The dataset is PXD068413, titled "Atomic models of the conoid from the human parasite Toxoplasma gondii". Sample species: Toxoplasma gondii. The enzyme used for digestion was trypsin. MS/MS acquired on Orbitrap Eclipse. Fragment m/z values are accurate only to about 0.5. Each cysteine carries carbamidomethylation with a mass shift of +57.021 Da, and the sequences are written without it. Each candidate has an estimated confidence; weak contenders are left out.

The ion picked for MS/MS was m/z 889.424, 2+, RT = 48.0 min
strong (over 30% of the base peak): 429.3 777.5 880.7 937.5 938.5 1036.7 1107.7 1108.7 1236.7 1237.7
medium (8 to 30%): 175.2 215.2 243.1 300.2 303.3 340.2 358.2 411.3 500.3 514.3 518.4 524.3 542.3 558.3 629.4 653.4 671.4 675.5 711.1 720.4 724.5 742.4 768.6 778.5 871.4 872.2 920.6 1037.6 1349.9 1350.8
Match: ELDALEAVCGSDASGKR
Estimated confidence: very strong
Modified residues: only the fixed ones
Molecular formula: C71H120N22O29S
Explained intensity: 93%
Taxon: Toxoplasma gondii
Measured neutral mass: 1776.833 Da
Stretches of unproven order: E1-L2, S11-D12, A13-G15
Annotation: y1 = 175.2 | a2 = 215.2 | b2 = 243.1 | y2 = 303.3 | b3-H2O = 340.2 | b3 = 358.2 | b4-H2O = 411.3 | b4 = 429.3 | y5-H2O = 500.3 | a5 = 514.3 | y5 = 518.4 | b5-H2O = 524.3 | b5 = 542.3 | b6-H2O = 653.4 | b6 = 671.4 | y13²⁺ = 675.5 | y14²⁺ = 711.1 | y7 = 720.4 | b7-H2O = 724.5 | b7 = 742.4 | y15²⁺ = 768.6 | y8 = 777.5 | y8 isotope = 778.5 | p-H2O²⁺ = 880.7 | y9 = 937.5 | y9 isotope = 938.5 | y10 = 1036.7 | y10 isotope = 1037.6 | y11 = 1107.7 | y11 isotope = 1108.7 | y12 = 1236.7 | y12 isotope = 1237.7 | y13 = 1349.9 | y13 isotope = 1350.8